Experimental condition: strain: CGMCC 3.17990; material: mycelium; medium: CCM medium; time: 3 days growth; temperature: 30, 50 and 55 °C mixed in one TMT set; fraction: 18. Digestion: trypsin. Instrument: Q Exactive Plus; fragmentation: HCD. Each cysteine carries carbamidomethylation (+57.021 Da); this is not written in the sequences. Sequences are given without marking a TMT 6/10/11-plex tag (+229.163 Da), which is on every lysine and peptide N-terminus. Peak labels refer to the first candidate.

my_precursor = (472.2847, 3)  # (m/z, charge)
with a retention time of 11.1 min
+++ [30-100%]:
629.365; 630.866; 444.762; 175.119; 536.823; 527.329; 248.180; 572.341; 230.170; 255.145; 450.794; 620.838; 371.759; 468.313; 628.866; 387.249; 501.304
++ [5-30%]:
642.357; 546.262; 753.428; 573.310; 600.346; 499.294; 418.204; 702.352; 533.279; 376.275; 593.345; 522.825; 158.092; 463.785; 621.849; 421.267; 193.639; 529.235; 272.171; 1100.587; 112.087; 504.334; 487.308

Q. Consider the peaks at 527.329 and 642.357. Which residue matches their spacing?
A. The separation is 115.028, consistent with aspartate (D) at residue mass 115.027.

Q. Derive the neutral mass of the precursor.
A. 1413.832 Da, from (m/z − 1.00728) × 3.

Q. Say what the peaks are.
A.
175.119 → y(1)
272.171 → y(2)
527.329 → y(5)
642.357 → y(6)
387.249 → b(3)^2
444.762 → b(4)^2
501.304 → b(5)^2
536.823 → b(6)^2
572.341 → b(7)^2
158.092 → y(1)-17
255.145 → y(2)-17
112.087 → imm R-17
230.170 → tag ion

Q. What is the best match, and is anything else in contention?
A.
1. AKDDLAAPR [0.99]

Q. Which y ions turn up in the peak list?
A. y1, y2, y5 and y6.

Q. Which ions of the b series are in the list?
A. b3, b4, b5, b6 and b7.

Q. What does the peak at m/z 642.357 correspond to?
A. Ion: y(6). m/z: 642.357. Corresponds to the last 6 residues (DLAAPR), charge 1+.

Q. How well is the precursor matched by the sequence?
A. With a calculated m/z of 472.2855, the error comes to -1.6 ppm.